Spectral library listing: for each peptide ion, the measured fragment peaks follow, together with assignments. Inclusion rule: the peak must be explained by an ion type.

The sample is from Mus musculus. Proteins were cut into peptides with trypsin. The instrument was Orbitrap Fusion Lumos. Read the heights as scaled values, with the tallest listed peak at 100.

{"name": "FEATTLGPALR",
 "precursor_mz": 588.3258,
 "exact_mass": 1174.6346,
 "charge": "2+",
 "mz_array": [102.055, 120.081, 175.120, 226.120, 249.125, 271.176, 277.120, 339.206, 348.159, 439.268, 456.294, 496.290, 513.317, 626.402, 727.448, 828.497, 881.532, 899.536, 1028.584],
 "intensity_array": [16, 100, 21, 7, 48, 5, 31, 3, 4, 7, 11, 10, 40, 22, 24, 21, 4, 43, 5],
 "ion": ["imm. E", "imm. F", "y1", "int(GPA)", "a2", "y2-NH3", "b2", "int(LGPA)", "b3", "y4-NH3", "y4", "y5-NH3", "y5", "y6", "y7", "y8", "y9-H2O", "y9", "y10"]}
Certainty: 0.99

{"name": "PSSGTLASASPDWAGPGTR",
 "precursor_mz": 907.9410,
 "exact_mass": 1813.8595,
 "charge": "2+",
 "mz_array": [157.098, 167.083, 175.120, 185.093, 246.110, 254.116, 272.126, 329.149, 412.181, 413.218, 470.236, 487.263, 558.308, 744.380, 956.464, 1043.493, 1114.531, 1201.573, 1272.601, 1385.693],
 "intensity_array": [18, 13, 14, 19, 11, 12, 8, 9, 36, 10, 17, 12, 15, 100, 42, 23, 27, 64, 61, 25],
 "ion": ["a2", "b2-H2O", "y1", "b2", "int(SGT)", "b3-H2O", "b3", "b4", "b5-H2O", "y4-NH3", "y5-NH3", "y5", "y6", "y7", "b11", "y10", "y11", "y12", "y13", "y14"]}
Certainty: 0.99

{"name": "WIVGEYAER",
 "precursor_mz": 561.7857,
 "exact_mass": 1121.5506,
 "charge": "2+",
 "mz_array": [136.077, 159.093, 175.120, 272.177, 286.143, 300.172, 350.136, 358.177, 521.235, 538.263, 667.309, 724.330, 823.398, 936.490],
 "intensity_array": [14, 55, 39, 98, 15, 14, 11, 8, 6, 19, 8, 48, 100, 22],
 "ion": ["imm. Y", "imm. W", "y1", "a2", "int(VGE)", "b2", "int(GEY)", "y3-NH3", "y4-NH3", "y4", "y5", "y6", "y7", "y8"]}
Certainty: 0.99

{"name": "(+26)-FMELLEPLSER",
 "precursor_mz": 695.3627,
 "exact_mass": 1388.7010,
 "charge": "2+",
 "mz_array": [112.088, 120.081, 146.097, 158.093, 175.120, 183.150, 189.088, 199.181, 211.145, 215.140, 217.083, 227.176, 243.135, 277.138, 280.167, 298.177, 304.163, 305.133, 338.209, 340.188, 356.220, 374.170, 391.195, 406.182, 427.220, 434.176, 487.255, 504.280, 519.268, 547.260, 583.319, 584.306, 601.333, 712.364, 713.352, 730.376, 825.449, 843.460, 956.545, 1067.576, 1085.589, 1216.620],
 "intensity_array": [2, 3, 23, 4, 20, 7, 1, 2, 5, 4, 4, 2, 7, 100, 1, 4, 3, 33, 1, 2, 1, 6, 5, 2, 4, 38, 2, 2, 1, 6, 3, 13, 66, 7, 3, 20, 2, 29, 24, 8, 32, 2],
 "ion": ["imm. R-NH3", "imm. F", "a1", "y1-NH3", "y1", "int(PL-CO)", "int(SE-CO)", "int(LL-CO)", "int(PL)", "int(EL-CO)", "int(SE)", "int(LL)", "int(EL)", "a2", "int(PLS-H2O)", "int(PLS)", "y2", "b2", "int(ELL-H2O)", "int(LEP)", "int(ELL)", "y3-NH3", "y3", "a3", "int(EPLS)", "b3", "y4-NH3", "y4", "a4", "b4", "y5-H2O", "y5-NH3", "y5", "y6-H2O", "y6-NH3", "y6", "y7-H2O", "y7", "y8", "y9-H2O", "y9", "y10"]}
Certainty: 0.90